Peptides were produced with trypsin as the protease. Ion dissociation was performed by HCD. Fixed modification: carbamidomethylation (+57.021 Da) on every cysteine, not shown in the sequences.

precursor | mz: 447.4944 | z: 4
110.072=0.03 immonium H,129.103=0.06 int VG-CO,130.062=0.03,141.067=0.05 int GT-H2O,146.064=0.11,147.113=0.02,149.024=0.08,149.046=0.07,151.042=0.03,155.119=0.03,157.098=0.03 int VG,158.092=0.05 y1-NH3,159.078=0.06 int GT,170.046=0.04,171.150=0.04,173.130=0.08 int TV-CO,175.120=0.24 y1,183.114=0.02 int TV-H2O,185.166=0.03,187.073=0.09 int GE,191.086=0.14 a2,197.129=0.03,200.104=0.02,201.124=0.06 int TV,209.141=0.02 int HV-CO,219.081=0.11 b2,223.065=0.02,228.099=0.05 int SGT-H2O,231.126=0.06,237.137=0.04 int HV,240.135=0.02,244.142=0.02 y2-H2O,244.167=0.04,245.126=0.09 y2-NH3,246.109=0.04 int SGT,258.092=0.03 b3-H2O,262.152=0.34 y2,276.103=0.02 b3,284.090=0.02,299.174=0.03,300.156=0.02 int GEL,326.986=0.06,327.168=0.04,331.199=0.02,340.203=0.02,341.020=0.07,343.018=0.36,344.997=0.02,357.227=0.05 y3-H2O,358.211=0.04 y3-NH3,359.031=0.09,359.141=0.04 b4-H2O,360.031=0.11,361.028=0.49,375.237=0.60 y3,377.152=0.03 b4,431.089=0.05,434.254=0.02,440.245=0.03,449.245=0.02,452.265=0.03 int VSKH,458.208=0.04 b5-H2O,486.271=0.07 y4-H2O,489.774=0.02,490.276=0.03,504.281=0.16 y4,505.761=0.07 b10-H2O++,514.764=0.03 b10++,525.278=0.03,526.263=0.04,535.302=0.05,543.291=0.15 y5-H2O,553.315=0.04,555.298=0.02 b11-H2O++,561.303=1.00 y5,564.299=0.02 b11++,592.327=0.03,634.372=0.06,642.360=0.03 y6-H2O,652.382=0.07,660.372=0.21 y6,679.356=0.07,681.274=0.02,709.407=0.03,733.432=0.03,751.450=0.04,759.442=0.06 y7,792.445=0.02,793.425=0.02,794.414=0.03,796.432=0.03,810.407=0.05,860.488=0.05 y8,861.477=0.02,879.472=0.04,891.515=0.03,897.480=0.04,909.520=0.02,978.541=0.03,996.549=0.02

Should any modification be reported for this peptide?
No reportable modification.

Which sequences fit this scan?
1. MSGTVSKHVTVVGELSR [0.99]

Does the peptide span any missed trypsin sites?
The count is 1, after K7.